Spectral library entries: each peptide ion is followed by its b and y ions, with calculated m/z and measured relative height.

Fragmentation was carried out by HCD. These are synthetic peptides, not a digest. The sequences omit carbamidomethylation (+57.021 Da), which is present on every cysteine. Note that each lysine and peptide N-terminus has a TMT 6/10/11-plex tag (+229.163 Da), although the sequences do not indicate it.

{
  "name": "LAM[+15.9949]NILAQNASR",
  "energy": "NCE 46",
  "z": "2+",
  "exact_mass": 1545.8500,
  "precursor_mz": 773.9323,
  "data": [[175.119,77,"y1"],[262.151,16,"y2"],[333.188,17,"y3"],[343.254,100,"b1"],[414.291,71,"b2"],[447.231,14,"y4"],[561.327,10,"b3"],[575.290,10,"y5"],[646.327,17,"y6"],[675.370,22,"b4"],[759.411,17,"y7"],[788.454,6,"b5"],[872.495,10,"y8"],[901.538,2,"b6"],[986.538,16,"y9"]]
}

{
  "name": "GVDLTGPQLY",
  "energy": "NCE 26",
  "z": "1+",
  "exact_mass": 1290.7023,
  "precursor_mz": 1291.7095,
  "data": [[287.192,1,"b1"],[386.260,8,"b2"],[501.287,59,"b3"],[520.277,5,"y4"],[577.298,3,"y5"],[614.371,40,"b4"],[678.346,4,"y6"],[715.419,82,"b5"],[772.440,60,"b6"],[791.430,3,"y7"],[869.493,6,"b7"],[906.457,1,"y8"],[997.552,53,"b8"],[1005.525,1,"y9"],[1110.636,100,"b9"]]
}

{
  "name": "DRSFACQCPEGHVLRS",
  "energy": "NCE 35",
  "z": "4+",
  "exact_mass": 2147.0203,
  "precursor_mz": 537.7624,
  "data": [[106.050,3,"y1"],[251.153,5,"b2^2+"],[262.151,7,"y2"],[294.669,2,"b3^2+"],[306.185,24,"y5^2+"],[334.696,15,"y6^2+"],[345.197,13,"b1"],[368.203,8,"b4^2+"],[375.235,33,"y3"],[403.722,33,"b5^2+"],[447.743,10,"y8^2+"],[474.303,60,"y4"],[483.737,59,"b6^2+"],[547.766,100,"b7^2+"],[549.917,9,"y14^3+"],[558.915,4,"b12^3+"],[611.362,19,"y5"],[627.781,53,"b8^2+"],[668.384,44,"y6"],[676.308,3,"b9^2+"],[740.829,16,"b10^2+"],[769.340,22,"b11^2+"],[797.426,12,"y7"],[806.436,1,"b5"],[837.869,2,"b12^2+"],[894.479,20,"y8"],[966.466,2,"b6"],[1054.510,2,"y9"]]
}

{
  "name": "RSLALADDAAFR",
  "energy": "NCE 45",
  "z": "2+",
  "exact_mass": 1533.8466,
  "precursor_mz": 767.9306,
  "data": [[175.119,100,"y1"],[322.187,8,"y2"],[386.271,13,"b1"],[393.224,8,"y3"],[421.276,5,"b6^2+"],[464.262,71,"y4"],[473.303,4,"b2"],[478.790,19,"b7^2+"],[536.303,55,"b8^2+"],[571.822,8,"b9^2+"],[579.289,28,"y5"],[586.387,4,"b3"],[657.424,10,"b4"],[694.315,2,"y6"],[765.353,4,"y7"],[770.509,6,"b5"],[841.546,4,"b6"],[878.437,3,"y8"],[949.474,5,"y9"],[956.573,16,"b7"],[1062.558,4,"y10"],[1071.600,27,"b8"],[1142.637,4,"b9"],[1149.590,6,"y11"],[1213.674,2,"b10"]]
}

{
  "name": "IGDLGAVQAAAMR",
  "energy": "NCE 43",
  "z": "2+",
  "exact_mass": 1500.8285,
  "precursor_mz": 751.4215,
  "data": [[175.119,81,"y1"],[306.159,10,"y2"],[324.168,3,"y6^2+"],[343.254,96,"b1"],[377.197,8,"y3"],[400.276,14,"b2"],[448.234,10,"y4"],[515.303,87,"b3"],[519.271,11,"y5"],[628.387,14,"b4"],[647.329,9,"y6"],[685.408,57,"b5"],[746.398,5,"y7"],[756.445,100,"b6"],[817.435,5,"y8"],[855.514,38,"b7"],[874.456,15,"y9"],[983.572,10,"b8"],[987.540,59,"y10"],[1054.609,8,"b9"],[1102.567,4,"y11"],[1159.589,19,"y12"]]
}